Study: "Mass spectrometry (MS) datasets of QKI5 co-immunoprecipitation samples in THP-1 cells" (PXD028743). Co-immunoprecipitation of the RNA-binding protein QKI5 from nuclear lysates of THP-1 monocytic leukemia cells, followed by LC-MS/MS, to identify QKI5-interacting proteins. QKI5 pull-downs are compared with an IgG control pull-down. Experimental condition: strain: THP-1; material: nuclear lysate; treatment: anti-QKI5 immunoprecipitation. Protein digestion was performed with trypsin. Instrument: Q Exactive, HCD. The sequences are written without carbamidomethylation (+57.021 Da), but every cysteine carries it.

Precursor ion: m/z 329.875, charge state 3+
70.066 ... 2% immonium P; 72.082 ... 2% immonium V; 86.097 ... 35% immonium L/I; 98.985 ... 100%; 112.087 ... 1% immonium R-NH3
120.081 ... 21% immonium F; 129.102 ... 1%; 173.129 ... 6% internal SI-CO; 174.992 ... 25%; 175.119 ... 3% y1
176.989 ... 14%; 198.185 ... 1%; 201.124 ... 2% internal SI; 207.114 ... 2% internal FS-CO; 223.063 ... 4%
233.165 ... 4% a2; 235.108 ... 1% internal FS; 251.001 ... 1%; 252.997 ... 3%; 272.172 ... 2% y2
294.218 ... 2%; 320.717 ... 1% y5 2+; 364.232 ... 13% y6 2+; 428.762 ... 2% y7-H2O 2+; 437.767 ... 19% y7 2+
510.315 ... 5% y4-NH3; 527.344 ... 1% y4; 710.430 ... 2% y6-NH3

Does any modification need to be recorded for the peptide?
The answer is no.

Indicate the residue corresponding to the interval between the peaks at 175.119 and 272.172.
The separation is 97.053, consistent with proline (P) at residue mass 97.053.

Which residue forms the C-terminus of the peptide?
Arginine, written R.

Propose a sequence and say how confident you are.
LFSIVRPR, 99%

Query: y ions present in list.
y1, y2, y4, y5, y6 and y7.

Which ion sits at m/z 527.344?
m/z 527.344: y4, the last 4 residues (VRPR), charge 1+.

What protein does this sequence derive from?
5'-3' exoribonuclease 2 (XRN2, Q9H0D6), residues 88 to 95.